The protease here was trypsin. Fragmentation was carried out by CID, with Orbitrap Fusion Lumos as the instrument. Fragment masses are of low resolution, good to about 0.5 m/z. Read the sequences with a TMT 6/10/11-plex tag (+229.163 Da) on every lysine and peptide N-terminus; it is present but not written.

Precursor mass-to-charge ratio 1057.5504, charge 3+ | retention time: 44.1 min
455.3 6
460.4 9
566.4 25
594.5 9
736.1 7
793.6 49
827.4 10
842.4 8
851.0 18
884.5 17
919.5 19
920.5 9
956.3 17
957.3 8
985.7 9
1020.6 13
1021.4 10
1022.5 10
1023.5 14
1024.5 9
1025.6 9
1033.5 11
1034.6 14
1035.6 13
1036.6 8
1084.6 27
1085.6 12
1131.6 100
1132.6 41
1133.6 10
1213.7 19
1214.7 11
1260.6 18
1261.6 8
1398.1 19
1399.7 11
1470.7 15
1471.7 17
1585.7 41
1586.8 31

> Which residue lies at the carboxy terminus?
Lysine [K].

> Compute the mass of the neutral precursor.
Take the m/z, subtract 1.00728, multiply what remains by 3, and you get 3169.629 Da.

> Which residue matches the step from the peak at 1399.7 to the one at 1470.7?
The distance between the peaks is 71.0, which fits the residue mass of alanine (A), 71.0.

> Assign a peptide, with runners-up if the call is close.
1. VWGNVVTVEWADPVEEPDPEVM[Oxidation]AK	0.99

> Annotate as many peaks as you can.
y6^2 460.4
y8^2 566.4
y3 594.5
y12^2 or b12^2 793.6
y13^2 851.0
b6 884.5
y6 919.5
y6 iso1 920.5
b15^2 956.3
b7 985.7
b16^2 1020.6
y7 1034.6
b8 1084.6
b8 iso1 1085.6
y8 1131.6
y8 iso1 1132.6
b9 1213.7
b9 iso1 1214.7
y9 1260.6
y9 iso1 1261.6
b23^2 1398.1
b10 1399.7
b11 1470.7
y11-17 1471.7
y12 or b12 1585.7

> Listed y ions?
y3, y6, y7, y8, y9 and y13.